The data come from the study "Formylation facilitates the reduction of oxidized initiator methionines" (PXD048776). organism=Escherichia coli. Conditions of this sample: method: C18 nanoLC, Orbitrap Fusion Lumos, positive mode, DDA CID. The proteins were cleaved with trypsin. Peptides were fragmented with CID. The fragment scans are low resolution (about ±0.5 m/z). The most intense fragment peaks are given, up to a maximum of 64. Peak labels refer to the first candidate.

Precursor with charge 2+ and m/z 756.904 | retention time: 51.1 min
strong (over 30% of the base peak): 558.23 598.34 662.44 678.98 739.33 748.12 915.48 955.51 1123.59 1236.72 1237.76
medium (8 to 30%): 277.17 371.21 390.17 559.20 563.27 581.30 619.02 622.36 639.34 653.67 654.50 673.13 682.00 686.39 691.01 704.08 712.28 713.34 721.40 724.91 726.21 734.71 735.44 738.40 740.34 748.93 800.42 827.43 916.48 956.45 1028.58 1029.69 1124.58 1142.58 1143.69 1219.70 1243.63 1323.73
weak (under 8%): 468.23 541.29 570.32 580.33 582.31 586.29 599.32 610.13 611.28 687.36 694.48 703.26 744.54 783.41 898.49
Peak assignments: 277.17 = y3+, 371.21 = b4+, 390.17 = y4+, 468.23 = b5-NH3+, 541.29 = y6-NH3+, 558.23 = y6+, 559.20 = y6+ iso1, 570.32 = a6+, 580.33 = b6-H2O+, 581.30 = b6-NH3+, 582.31 = b6-NH3+ iso1, 598.34 = b6+, 599.32 = b6+ iso1, 619.02 = b12++, 622.36 = y12++, 662.44 = b13++, 678.98 = y13++, 686.39 = y7+, 687.36 = y7+ iso1, 691.01 = b14++, 713.34 = b7+, 748.12 = precursor-H2O++, 783.41 = y8-NH3+, 800.42 = y8+, 827.43 = b8+, 898.49 = y9-NH3+, 915.48 = y9+, 916.48 = y9+ iso1, 955.51 = b9+, 956.45 = b9+ iso1, 1028.58 = y10+, 1029.69 = y10+ iso1, 1123.59 = b11+, 1142.58 = y11+, 1143.69 = y11+ iso1, 1219.70 = b12-NH3+, 1236.72 = b12+, 1237.76 = b12+ iso1, 1243.63 = y12+, 1323.73 = b13+
Sequence: GVLTNIDNKPALSGN, 0.99
Mods: none | Calculated monoisotopic mass: 1511.7944 Da | Explained intensity: 74% | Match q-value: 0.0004 | Taxon: Escherichia coli | Precursor neutral mass: 1511.793 Da | Residues the ladder does not order: G1-V2, P10-A11